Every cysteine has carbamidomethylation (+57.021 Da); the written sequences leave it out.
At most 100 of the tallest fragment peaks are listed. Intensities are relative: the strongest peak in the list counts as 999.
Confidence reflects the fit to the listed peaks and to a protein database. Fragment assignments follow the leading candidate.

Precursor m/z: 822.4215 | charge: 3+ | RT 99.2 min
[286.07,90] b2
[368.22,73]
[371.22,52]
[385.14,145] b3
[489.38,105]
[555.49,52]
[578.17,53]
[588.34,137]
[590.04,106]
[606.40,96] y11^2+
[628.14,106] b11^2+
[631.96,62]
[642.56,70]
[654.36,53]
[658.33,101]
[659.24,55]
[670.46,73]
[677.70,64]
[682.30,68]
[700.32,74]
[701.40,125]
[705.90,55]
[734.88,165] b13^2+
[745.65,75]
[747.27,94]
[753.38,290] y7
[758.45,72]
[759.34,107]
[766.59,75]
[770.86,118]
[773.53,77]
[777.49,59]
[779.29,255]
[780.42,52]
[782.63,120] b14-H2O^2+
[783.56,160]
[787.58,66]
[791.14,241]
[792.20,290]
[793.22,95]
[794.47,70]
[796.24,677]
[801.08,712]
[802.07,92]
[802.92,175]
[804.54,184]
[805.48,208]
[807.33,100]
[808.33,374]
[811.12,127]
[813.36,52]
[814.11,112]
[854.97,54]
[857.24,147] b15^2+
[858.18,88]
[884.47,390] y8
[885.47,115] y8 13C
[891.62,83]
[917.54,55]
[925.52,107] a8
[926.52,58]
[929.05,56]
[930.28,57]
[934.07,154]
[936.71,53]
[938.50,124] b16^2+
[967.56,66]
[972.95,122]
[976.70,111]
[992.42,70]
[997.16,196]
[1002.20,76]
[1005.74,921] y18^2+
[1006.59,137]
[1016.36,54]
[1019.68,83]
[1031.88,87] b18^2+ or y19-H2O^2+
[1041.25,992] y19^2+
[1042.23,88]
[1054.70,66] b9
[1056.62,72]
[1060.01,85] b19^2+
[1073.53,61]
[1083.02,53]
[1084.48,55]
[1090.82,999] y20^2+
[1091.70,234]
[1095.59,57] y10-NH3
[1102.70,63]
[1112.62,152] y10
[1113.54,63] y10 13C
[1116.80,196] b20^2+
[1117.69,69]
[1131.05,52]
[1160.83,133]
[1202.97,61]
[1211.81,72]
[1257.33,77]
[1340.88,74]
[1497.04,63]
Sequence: (+43.01)-NKVAPPFRTAEVDIMYGEGISK, probability 70%; alternatively NK(+43.01)VAPPFRTAEVDIMYGEGISK, probability 15%
Measured neutral mass: 2464.243 Da

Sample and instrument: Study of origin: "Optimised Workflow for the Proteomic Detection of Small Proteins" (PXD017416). This one is from Bacillus subtilis subsp. subtilis str. 168. Sample details: strain: 168 trp+; material: cells; extract: Lys-C digest; method: LTQ Orbitrap Elite, CID. MS/MS fragmentation: CID. Fragment masses are of low resolution, good to about 0.5 m/z.